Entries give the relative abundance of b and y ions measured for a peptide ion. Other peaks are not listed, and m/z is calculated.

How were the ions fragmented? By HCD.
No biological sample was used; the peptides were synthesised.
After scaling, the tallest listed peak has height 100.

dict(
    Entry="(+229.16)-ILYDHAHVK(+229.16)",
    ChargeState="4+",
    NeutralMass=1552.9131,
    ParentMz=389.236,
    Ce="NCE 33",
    ions=[(306.705,14,"y3++"),(342.224,8,"y4++"),(343.254,83,"b1"),(376.276,100,"y1"),(410.753,19,"y5++"),(436.247,12,"b5++"),(456.338,65,"b2"),(468.267,17,"y6++"),(471.766,6,"b6++"),(475.344,41,"y2"),(540.295,2,"b7++"),(549.798,12,"y7++"),(606.340,2,"y8++"),(612.403,30,"y3"),(619.402,6,"b3"),(683.440,13,"y4"),(734.429,18,"b4"),(871.488,6,"b5"),(942.525,8,"b6")]
)

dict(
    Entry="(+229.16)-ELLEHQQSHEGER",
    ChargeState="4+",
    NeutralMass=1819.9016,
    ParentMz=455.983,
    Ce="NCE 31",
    ions=[(175.119,31,"y1"),(304.162,5,"y2"),(314.146,14,"y5++"),(357.662,8,"y6++"),(359.213,39,"b1"),(361.183,70,"y3"),(369.836,44,"y9+++"),(412.850,5,"y10+++"),(421.691,5,"y7++"),(426.245,23,"b5++"),(444.568,8,"b9+++"),(472.297,100,"b2"),(485.720,8,"y8++"),(487.583,8,"b10+++"),(488.239,6,"y12+++"),(490.226,82,"y4"),(506.590,3,"b11+++"),(549.604,5,"b12+++"),(554.250,43,"y9++"),(585.381,67,"b3"),(597.819,25,"b8++"),(618.771,12,"y10++"),(627.284,14,"y5"),(666.349,6,"b9++"),(675.313,3,"y11++"),(714.317,14,"y6"),(714.424,68,"b4"),(731.855,3,"y12++"),(842.375,14,"y7"),(851.482,11,"b5"),(970.434,13,"y8")]
)

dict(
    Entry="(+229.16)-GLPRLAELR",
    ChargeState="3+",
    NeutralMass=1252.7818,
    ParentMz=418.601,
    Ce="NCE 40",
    ions=[(175.119,87,"y1"),(287.192,61,"b1"),(288.203,100,"y2"),(327.218,31,"b4++"),(379.238,1,"y6++"),(383.760,7,"b5++"),(400.276,99,"b2"),(417.246,12,"y3"),(419.279,16,"b6++"),(427.764,10,"y7++"),(483.800,29,"b7++"),(484.306,15,"y8++"),(488.283,37,"y4"),(497.328,2,"b3"),(540.342,5,"b8++"),(601.367,33,"y5"),(653.430,2,"b4")]
)

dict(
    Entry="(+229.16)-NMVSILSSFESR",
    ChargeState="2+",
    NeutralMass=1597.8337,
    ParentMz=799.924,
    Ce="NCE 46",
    ions=[(175.119,50,"y1"),(262.151,59,"y2"),(344.213,100,"b1"),(391.194,4,"y3"),(475.254,60,"b2"),(538.262,6,"y4"),(574.322,41,"b3"),(625.294,6,"y5"),(661.354,68,"b4"),(712.326,6,"y6"),(774.438,23,"b5"),(825.410,7,"y7"),(887.522,7,"b6"),(938.494,3,"y8"),(974.554,3,"b7"),(1025.526,9,"y9"),(1124.595,3,"y10"),(1255.635,2,"y11")]
)

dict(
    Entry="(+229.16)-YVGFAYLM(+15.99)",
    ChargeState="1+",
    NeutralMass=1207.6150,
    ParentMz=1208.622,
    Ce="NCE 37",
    ions=[(166.053,6,"y1"),(279.137,5,"y2"),(393.234,100,"b1"),(492.302,42,"b2"),(549.323,67,"b3"),(696.392,59,"b4"),(767.429,45,"b5"),(930.492,9,"b6")]
)

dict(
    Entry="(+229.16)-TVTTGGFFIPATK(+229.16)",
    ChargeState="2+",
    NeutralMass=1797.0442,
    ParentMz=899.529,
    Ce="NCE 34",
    ions=[(331.218,31,"b1"),(376.276,24,"y1"),(430.286,28,"b2"),(477.323,16,"y2"),(531.334,17,"b3"),(548.361,3,"y3"),(632.382,9,"b4"),(645.413,100,"y4"),(689.403,5,"b5"),(746.425,7,"b6"),(758.497,8,"y5"),(893.493,12,"b7"),(905.566,5,"y6"),(1040.561,19,"b8"),(1052.634,2,"y7"),(1109.656,3,"y8"),(1153.646,21,"b9"),(1166.677,4,"y9"),(1267.725,3,"y10"),(1321.735,1,"b11"),(1368.772,2,"y11")]
)

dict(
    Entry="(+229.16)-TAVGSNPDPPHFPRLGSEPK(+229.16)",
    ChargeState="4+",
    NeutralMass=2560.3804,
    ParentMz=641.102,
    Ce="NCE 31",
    ions=[(237.168,2,"y2++"),(331.218,1,"b1"),(376.276,5,"y1"),(402.255,4,"b2"),(466.268,15,"y10+++"),(473.328,8,"y2"),(498.619,11,"y11+++"),(501.323,9,"b3"),(530.970,100,"y12+++"),(556.835,6,"y8++"),(558.345,7,"b4"),(569.312,2,"y13+++"),(601.663,10,"y14+++"),(630.369,11,"y9++"),(645.377,12,"b5"),(697.027,1,"b18+++"),(698.899,13,"y10++"),(746.425,1,"y5"),(747.425,35,"y11++"),(759.420,36,"b6"),(795.951,81,"y12++"),(853.465,3,"y13++"),(856.473,1,"b7"),(901.991,4,"y14++"),(971.500,44,"b8")]
)

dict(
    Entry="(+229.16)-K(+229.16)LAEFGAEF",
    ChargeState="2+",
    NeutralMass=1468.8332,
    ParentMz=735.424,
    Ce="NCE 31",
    ions=[(166.086,3,"y1"),(295.129,2,"y2"),(423.187,1,"y4"),(450.800,28,"b4++"),(524.334,21,"b5++"),(552.845,51,"b6++"),(570.256,2,"y5"),(587.428,7,"b1"),(588.363,61,"b7++"),(652.884,100,"b8++"),(700.512,4,"b2"),(771.549,6,"b3"),(900.592,15,"b4"),(1047.660,7,"b5"),(1104.682,9,"b6"),(1175.719,10,"b7"),(1304.761,3,"b8")]
)

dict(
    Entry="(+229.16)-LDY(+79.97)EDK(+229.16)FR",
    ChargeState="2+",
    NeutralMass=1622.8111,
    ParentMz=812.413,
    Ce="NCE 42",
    ions=[(175.119,72,"y1"),(322.187,25,"y2"),(343.254,41,"b1"),(397.740,4,"y4++"),(458.281,97,"b2"),(583.776,13,"y6++"),(641.289,3,"y7++"),(651.823,3,"b6++"),(679.445,100,"y3"),(701.311,10,"b3"),(725.357,5,"b7++"),(794.472,21,"y4"),(830.353,11,"b4"),(923.515,4,"y5"),(945.380,38,"b5"),(1166.544,14,"y6"),(1281.571,7,"y7"),(1449.707,11,"b7")]
)

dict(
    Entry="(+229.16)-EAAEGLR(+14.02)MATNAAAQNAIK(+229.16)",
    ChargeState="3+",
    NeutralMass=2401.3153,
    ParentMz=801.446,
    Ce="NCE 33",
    ions=[(359.213,33,"b1"),(376.276,100,"y1"),(430.250,14,"b2"),(485.780,16,"b7++"),(489.360,54,"y2"),(501.287,12,"b3"),(560.397,41,"y3"),(630.330,32,"b4"),(637.342,6,"b10++"),(674.440,44,"y4"),(687.351,8,"b5"),(694.364,13,"b11++"),(729.882,32,"b12++"),(765.401,57,"b13++"),(800.435,18,"b6"),(800.919,44,"b14++"),(864.949,37,"b15++"),(873.536,33,"y6"),(887.004,25,"y15++"),(921.970,40,"b16++"),(944.573,16,"y7"),(951.525,9,"y16++"),(957.489,53,"b17++"),(987.044,8,"y17++"),(1014.031,30,"b18++"),(1022.562,31,"y18++"),(1432.778,7,"y12")]
)

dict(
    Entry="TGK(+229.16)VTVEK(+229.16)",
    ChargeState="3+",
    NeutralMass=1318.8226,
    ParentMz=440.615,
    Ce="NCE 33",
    ions=[(159.076,12,"b2"),(258.671,20,"b3++"),(302.697,2,"y3++"),(308.205,5,"b4++"),(358.729,8,"b5++"),(376.276,45,"y1"),(408.263,2,"b6++"),(505.318,100,"y2"),(516.334,92,"b3"),(581.384,7,"y6++"),(604.387,74,"y3"),(609.895,4,"y7++"),(615.403,19,"b4"),(705.434,46,"y4"),(716.450,7,"b5"),(804.503,2,"y5")]
)

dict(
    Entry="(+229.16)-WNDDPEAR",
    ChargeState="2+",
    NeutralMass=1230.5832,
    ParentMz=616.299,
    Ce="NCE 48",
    ions=[(175.119,59,"y1"),(246.156,100,"y2"),(375.199,3,"y3"),(416.250,11,"b1"),(472.251,82,"y4"),(530.292,7,"b2"),(587.278,2,"y5"),(645.319,15,"b3"),(760.346,20,"b4")]
)

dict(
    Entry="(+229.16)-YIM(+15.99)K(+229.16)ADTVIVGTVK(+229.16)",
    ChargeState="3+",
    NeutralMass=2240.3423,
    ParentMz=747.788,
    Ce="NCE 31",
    ions=[(376.276,52,"y1"),(393.234,14,"b1"),(475.344,19,"y2"),(505.809,4,"b4++"),(506.318,10,"b2"),(541.328,5,"b5++"),(576.392,19,"y3"),(598.841,84,"b6++"),(633.413,100,"y4"),(649.365,28,"b7++"),(698.899,73,"b8++"),(732.482,72,"y5"),(755.441,77,"b9++"),(795.006,4,"y11++"),(804.975,36,"b10++"),(833.486,9,"b11++"),(845.566,35,"y6"),(868.523,3,"y12++"),(884.010,5,"b12++"),(925.065,6,"y13++"),(944.634,9,"y7"),(1010.611,26,"b4"),(1045.682,33,"y8"),(1160.709,3,"y9")]
)

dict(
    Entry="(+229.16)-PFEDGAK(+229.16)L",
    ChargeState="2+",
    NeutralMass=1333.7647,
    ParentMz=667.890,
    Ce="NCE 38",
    ions=[(327.223,1,"b1"),(474.291,15,"b2"),(489.360,20,"y2"),(560.397,7,"y3"),(602.342,20,"b7++"),(603.334,27,"b3"),(617.418,100,"y4"),(718.361,70,"b4"),(732.445,26,"y5"),(775.382,6,"b5"),(846.419,11,"b6"),(861.488,12,"y6"),(1008.556,10,"y7")]
)